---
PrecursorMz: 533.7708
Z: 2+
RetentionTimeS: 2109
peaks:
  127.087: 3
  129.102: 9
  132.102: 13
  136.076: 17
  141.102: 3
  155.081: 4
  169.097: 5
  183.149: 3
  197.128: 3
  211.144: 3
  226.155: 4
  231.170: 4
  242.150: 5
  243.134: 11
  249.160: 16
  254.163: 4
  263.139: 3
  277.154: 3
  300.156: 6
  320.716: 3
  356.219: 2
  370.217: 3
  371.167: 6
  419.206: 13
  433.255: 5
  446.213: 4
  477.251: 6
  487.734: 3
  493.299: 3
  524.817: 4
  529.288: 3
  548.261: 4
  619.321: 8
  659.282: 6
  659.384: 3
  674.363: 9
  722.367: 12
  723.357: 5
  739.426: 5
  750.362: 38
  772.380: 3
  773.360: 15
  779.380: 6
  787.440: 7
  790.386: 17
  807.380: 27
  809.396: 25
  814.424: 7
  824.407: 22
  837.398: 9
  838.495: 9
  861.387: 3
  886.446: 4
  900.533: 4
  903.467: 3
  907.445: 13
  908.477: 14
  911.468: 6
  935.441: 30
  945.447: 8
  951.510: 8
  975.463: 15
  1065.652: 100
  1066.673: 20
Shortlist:
1. YIREGMGQL, 99%
Chemical formula: C46H75N13O14S; Calculated mass: 1065.5277 Da; Backbone bonds with an ion: 7 of 8; Protein: Pygopus homolog 2 (PYGO2, Q9BRQ0)
Assigned peaks:
m/z 132.102: y1
m/z 790.386: y7
m/z 903.467: y8
m/z 277.154: b2
m/z 433.255: b3
m/z 619.321: b5
m/z 750.362: b6
m/z 807.380: b7
m/z 935.441: b8
m/z 242.150: y2-H2O
m/z 243.134: y2-NH3
m/z 300.156: y3-NH3
m/z 772.380: y7-H2O
m/z 773.360: y7-NH3
m/z 886.446: y8-NH3
m/z 249.160: a2
m/z 722.367: a6
m/z 907.445: a8
m/z 136.076: imm. Y

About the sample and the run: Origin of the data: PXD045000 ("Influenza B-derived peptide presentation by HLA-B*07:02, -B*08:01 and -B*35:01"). Source species: Homo sapiens. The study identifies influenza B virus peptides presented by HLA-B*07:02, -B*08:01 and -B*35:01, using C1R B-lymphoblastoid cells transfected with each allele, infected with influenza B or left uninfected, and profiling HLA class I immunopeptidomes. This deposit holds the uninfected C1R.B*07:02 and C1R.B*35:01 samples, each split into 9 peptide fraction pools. Sample details: strain: C1R.B*07:02; material: B-lymphoblastoid cells; genotype: transfected with HLA-B*07:02; treatment: uninfected; extract: HLA class I peptides immunopurified with W6/32 antibody; fraction: pool 5. These peptides were analyzed without prior protease digestion. The mass spectrometer used for acquisition was Q Exactive.